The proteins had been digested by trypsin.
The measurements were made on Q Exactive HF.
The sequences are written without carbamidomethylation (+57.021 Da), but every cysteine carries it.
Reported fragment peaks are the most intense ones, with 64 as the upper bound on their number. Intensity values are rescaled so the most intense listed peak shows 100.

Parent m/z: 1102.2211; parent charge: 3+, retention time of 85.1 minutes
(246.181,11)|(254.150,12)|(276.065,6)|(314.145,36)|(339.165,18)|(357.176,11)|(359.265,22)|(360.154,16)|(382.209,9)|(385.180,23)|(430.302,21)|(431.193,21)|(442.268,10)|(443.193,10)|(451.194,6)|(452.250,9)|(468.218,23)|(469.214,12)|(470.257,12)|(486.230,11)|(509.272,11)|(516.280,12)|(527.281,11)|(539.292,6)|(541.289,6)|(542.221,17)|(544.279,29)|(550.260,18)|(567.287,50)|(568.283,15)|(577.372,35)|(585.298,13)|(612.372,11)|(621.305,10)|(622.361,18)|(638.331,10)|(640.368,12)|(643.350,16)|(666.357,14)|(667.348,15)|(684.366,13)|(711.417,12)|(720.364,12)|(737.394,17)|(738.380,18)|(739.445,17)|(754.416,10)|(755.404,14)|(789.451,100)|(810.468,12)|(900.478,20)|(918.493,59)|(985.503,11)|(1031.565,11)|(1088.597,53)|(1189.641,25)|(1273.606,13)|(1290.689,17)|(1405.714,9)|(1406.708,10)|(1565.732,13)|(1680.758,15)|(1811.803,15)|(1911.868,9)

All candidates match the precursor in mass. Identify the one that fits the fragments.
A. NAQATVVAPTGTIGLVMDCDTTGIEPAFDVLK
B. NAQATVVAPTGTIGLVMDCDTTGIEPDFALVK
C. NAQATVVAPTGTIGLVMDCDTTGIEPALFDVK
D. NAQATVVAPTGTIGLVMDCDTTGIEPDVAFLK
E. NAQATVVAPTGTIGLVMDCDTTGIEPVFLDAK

B.

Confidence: 99%
Explained peaks: y7 (789.451), y8 (918.493), y10 (1088.597), b6-H2O (567.287), b3 (314.145), y5 (577.372), internal PDFAL (544.279), y11 (1189.641), b5-H2O (468.218), b4 (385.180), y3 (359.265), internal PDFA (431.193), y4 (430.302), y8-H2O (900.478), b8-NH3 (738.380), y12 (1290.689), b8-H2O (737.394), internal PDF (360.154), y16 (1811.803), y15 (1680.758), b7-NH3 (667.348), b7-H2O (666.357), b8 (755.404), b7 (684.366), y14 (1565.732), b6 (585.298), internal PTGTI (470.257), internal PTGTIG (527.281), internal PTGT (357.176), y2 (246.181), b5 (486.230), y9 (1031.565), y13 13C (1406.708), y13 (1405.714), internal DC (276.065)